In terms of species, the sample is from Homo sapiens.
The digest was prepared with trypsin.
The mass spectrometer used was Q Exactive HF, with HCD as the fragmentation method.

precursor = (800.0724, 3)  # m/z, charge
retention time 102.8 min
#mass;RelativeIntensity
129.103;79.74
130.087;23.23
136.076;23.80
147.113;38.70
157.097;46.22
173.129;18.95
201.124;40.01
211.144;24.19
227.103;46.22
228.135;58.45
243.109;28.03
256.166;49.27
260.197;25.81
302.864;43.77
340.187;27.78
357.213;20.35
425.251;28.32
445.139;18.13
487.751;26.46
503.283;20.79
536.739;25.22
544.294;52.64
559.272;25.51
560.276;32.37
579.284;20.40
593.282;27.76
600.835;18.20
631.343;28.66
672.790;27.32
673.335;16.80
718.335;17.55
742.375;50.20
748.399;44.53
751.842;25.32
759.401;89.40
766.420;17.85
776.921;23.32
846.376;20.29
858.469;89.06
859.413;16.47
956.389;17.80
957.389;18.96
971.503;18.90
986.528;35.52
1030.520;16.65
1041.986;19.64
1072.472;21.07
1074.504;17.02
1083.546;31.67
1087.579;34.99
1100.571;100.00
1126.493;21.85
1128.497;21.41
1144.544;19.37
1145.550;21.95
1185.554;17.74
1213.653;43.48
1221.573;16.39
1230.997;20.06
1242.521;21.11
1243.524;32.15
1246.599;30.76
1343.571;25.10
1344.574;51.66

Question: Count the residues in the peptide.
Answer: The peptide is 20 residues long.

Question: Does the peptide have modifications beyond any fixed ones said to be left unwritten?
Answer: Yes. The peptide carries the following: phosphorylation on S4.

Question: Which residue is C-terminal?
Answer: Lysine, K.

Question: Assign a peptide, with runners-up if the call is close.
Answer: VQKS(ph)PPEPEIINQVQQNELK (99%)

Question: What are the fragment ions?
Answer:
  129.103 y1-H2O+
  130.087 y1-NH3+
  147.113 y1+
  227.103 int PE
  228.135 b2+
  243.109 int NQ
  260.197 y2+
  340.187 int PEI
  425.251 b4-H3PO4+
  487.751 b9-H3PO4++
  503.283 y4+
  536.739 b9++
  544.294 b10-H3PO4++
  593.282 b10++
  600.835 b11-H3PO4++
  631.343 y5+
  742.375 y6-NH3+
  748.399 b7-H3PO4+
  759.401 y6+
  776.921 y13++
  846.376 b7+
  858.469 y7+
  986.528 y8+
  1072.472 b9+
  1083.546 y9-NH3+
  1087.579 b10-H3PO4+
  1100.571 y9+
  1185.554 b10+
  1213.653 y10+

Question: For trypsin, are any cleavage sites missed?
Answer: The number of missed sites is 1: after K3.